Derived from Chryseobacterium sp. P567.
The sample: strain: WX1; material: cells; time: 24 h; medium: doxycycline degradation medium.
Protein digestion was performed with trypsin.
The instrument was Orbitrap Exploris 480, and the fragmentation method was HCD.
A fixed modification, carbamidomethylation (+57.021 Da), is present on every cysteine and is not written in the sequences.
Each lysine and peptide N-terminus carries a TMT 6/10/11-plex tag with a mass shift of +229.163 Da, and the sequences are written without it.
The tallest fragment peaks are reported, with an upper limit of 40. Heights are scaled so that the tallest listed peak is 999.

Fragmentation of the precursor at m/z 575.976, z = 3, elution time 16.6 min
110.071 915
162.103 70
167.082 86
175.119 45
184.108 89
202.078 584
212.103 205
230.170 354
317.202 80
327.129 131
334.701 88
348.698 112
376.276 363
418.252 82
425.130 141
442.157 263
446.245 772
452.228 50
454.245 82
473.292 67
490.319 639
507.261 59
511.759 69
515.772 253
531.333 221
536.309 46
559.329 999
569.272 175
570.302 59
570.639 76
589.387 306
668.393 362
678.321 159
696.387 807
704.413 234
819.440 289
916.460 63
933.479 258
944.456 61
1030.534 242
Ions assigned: y1 +K (376.276), y2 +N (490.319), y3 +V (589.387), y4 +D (704.413), y5 +D (819.440), y6 +N (933.479), y7 +P (1030.534), y7^2 (515.772), b1 +S (317.202), b2 +E (446.245), b3 +I (559.329), b4 +H (696.387), b4^2 (348.698), b6^2 +PN (454.245), b7^2 +D (511.759), b8^2 +D (569.272), y2-17 (473.292), y6-17 (916.460), y7-17^2 (507.261), a2 (418.252), a3 (531.333), a4 (668.393), precursor-17^3 (570.302), int PN-28 (184.108), int PN (212.103), int PND (327.129), int PNDD (442.157), immonium H (110.071), cleaved tag (230.170), precursor-17^3 M+1 (570.639)
Peptide: SEIHPNDDVNK
Certainty: 99%
Mods: only the fixed ones
Theoretical neutral mass: 1724.9099 Da
Share of listed intensity explained: 87%
Backbone bonds with an ion: 10 of 10
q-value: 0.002
Protein: Fumarate hydratase class II (fumC, A0A411DP64)
Protein positions: 126-136
Precursor neutral mass: 1724.906 Da
Stretches of unproven order: none